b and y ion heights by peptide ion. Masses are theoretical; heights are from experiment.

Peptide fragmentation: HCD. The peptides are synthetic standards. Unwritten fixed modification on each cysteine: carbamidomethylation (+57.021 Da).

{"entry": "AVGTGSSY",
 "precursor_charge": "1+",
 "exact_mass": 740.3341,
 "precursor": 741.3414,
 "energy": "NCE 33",
 "peakList": [[171.11, 769, "b2"], [182.08, 480, "y1"], [228.13, 450, "b3"], [269.11, 999, "y2"], [329.18, 480, "b4"], [386.20, 190, "b5"], [413.17, 240, "y4"], [514.21, 270, "y5"], [571.24, 589, "y6"], [670.30, 180, "y7"]]}

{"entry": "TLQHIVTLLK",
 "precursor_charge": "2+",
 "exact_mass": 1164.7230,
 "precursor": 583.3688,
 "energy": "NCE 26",
 "peakList": [[147.11, 430, "y1"], [215.14, 450, "b2"], [260.20, 260, "y2"], [343.20, 190, "b3"], [373.28, 70, "y3"], [397.23, 20, "b7++"], [412.27, 210, "y7++"], [453.77, 50, "b8++"], [474.33, 240, "y4"], [476.30, 719, "y8++"], [480.26, 250, "b4"], [532.84, 250, "y9++"], [573.40, 350, "y5"], [593.34, 300, "b5"], [686.48, 400, "y6"], [692.41, 180, "b6"], [793.46, 190, "b7"], [823.54, 999, "y7"], [906.54, 290, "b8"], [951.60, 639, "y8"], [1019.62, 270, "b9"]]}

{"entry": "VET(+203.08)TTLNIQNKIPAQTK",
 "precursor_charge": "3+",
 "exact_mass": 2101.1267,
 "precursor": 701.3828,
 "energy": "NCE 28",
 "peakList": [[147.11, 40, "y1"], [229.12, 220, "b2"], [248.16, 130, "y2"], [376.22, 60, "y3"], [447.26, 50, "y4"], [544.31, 999, "y5"], [570.84, 10, "y10++"], [627.86, 50, "y11++"], [657.39, 100, "y6"], [684.40, 70, "y12++"], [723.38, 10, "b11++"], [734.93, 110, "y13++"], [785.45, 130, "y14++"], [899.53, 50, "y8"], [1027.59, 90, "y9"], [1140.67, 50, "y10"], [1254.72, 110, "y11"], [1367.80, 30, "y12"], [1468.85, 20, "y13"]]}

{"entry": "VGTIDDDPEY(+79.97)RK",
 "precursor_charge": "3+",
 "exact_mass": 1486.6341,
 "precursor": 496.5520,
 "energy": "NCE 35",
 "peakList": [[147.11, 70, "y1"], [157.10, 100, "b2"], [258.14, 90, "b3"], [386.67, 999, "y5++"], [444.19, 110, "y6++"], [501.70, 110, "y7++"], [546.24, 150, "y3"], [559.21, 160, "y8++"], [615.76, 40, "y9++"], [675.29, 110, "y4"], [772.34, 889, "y5"], [887.37, 140, "y6"], [1002.39, 110, "y7"], [1117.42, 210, "y8"]]}

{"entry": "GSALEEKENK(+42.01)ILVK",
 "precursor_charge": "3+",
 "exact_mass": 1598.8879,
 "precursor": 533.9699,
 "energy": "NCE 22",
 "peakList": [[145.06, 100, "b2"], [147.11, 30, "y1"], [216.10, 80, "b3"], [246.18, 20, "y2"], [329.18, 70, "b4"], [359.27, 20, "y3"], [458.22, 20, "b5"], [472.35, 30, "y4"], [507.32, 40, "y8++"], [564.78, 20, "b10++"], [571.84, 230, "y9++"], [621.32, 20, "b11++"], [636.36, 999, "y10++"], [642.45, 10, "y5"], [677.86, 10, "b12++"], [692.91, 989, "y11++"], [727.40, 10, "b13++"], [728.42, 759, "y12++"], [756.50, 20, "y6"], [885.54, 10, "y7"]]}